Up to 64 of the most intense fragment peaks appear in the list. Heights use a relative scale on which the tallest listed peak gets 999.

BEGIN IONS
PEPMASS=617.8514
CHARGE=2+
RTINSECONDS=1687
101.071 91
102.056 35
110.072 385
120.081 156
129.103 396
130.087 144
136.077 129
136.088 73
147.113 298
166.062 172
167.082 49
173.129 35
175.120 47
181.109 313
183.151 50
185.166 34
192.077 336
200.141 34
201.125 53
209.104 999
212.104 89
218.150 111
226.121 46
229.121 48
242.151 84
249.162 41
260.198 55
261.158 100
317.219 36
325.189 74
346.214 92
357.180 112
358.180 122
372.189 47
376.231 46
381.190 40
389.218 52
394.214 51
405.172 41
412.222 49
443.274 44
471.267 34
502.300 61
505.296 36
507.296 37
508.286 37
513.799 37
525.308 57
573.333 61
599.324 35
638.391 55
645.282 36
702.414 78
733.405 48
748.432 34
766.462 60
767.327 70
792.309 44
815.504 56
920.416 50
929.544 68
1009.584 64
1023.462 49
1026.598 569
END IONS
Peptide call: AHPNLSLLQNK
Estimated confidence: firm
Molecular formula: C54H91N17O16; Theoretical neutral mass: 1233.6830 Da; Mass error: +4.3 ppm; Share of listed intensity explained: 64%; Bond coverage: 8 of 10; From protein: Mitochondrial translation optimization protein 1 (MTO1, P53070); Order taken from the database: A1-H2, S6-L7
Ions assigned:
* 147.113 = y1
* 261.158 = y2
* 389.218 = y3
* 502.300 = y4
* 702.414 = y6
* 815.504 = y7
* 929.544 = y8
* 1026.598 = y9
* 513.799 = y9 2+
* 209.104 = b2
* 733.405 = b7
* 129.103 = y1-H2O
* 130.087 = y1-NH3
* 372.189 = y3-NH3
* 1009.584 = y9-NH3
* 505.296 = y9-NH3 2+
* 573.333 = y10-H2O 2+
* 181.109 = a2
* 173.129 = internal-LS-CO
* 201.125 = internal-LS
* 212.104 = internal-PN
* 242.151 = internal-LQ
* 325.189 = internal-PNL
* 412.222 = internal-PNLS
* 525.308 = internal-PNLSL
* 638.391 = internal-PNLSLL
* 101.071 = immonium Q
* 110.072 = immonium H

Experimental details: The sample was prepared from Saccharomyces cerevisiae. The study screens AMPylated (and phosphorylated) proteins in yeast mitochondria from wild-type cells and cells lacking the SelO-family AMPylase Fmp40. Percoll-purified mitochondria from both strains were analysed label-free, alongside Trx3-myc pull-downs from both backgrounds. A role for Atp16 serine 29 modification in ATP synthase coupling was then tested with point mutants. Percoll-gradient purified mitochondria from YPGlyA-grown cells, guanidine lysis, acetone precipitation, tryptic digestion; Evosep One with Orbitrap Exploris 480, DDA positive mode; searches include phosphoadenosine (HKSTY) and phosphorylation variable modifications. The peptides result from digestion with trypsin. Fragmentation: HCD.